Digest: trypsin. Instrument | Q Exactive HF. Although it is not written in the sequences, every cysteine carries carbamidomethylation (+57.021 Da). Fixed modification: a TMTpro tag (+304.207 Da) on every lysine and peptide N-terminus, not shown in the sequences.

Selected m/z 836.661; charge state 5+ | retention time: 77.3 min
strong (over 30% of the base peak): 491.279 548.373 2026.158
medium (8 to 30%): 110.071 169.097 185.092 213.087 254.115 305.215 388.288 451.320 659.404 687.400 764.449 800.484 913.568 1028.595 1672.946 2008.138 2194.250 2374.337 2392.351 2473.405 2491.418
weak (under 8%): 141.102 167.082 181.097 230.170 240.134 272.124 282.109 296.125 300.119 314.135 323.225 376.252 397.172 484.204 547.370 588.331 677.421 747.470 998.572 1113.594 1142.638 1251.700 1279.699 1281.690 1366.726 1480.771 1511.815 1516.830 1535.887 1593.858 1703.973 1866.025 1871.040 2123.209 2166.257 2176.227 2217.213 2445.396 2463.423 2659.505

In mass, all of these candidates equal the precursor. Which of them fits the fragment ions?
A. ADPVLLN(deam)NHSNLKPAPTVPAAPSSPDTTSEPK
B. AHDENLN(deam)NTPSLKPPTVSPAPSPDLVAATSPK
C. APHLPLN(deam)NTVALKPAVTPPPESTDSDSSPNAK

Answer: A

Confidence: 95%
Assigned peaks: {"y1": 451.320, "y2": 548.373, "y3": 677.421, "y4": 764.449, "b1": 376.252, "b2": 491.279, "b3": 588.331, "b4": 687.400, "b5": 800.484, "b6": 913.568, "b7": 1028.595, "b8": 1142.638, "b9": 1279.699, "b10": 1366.726, "b11": 1480.771, "b12": 1593.858, "b13": 2026.158, "b14": 2123.209, "b15": 2194.250, "b17": 2392.351, "b18": 2491.418, "b20": 2659.505, "y3-18": 659.404, "b13-18": 2008.138, "b15-18": 2176.227, "b17-18": 2374.337, "b18-18": 2473.405, "a9": 1251.700, "a15": 2166.257, "a18": 2463.423, "internal PA-28": 141.102, "internal PS-18": 167.082, "internal PA": 169.097, "internal PS": 185.092, "internal DP": 213.087, "internal PAA": 240.134, "internal PSS-18": 254.115, "internal PSS": 272.124, "internal SPD-18": 282.109, "internal PDT-18": 296.125, "internal SPD": 300.119, "internal PDT": 314.135, "internal PSSPD": 484.204, "internal SNLK": 747.470, "immonium H": 110.071, "tag ion": 305.215}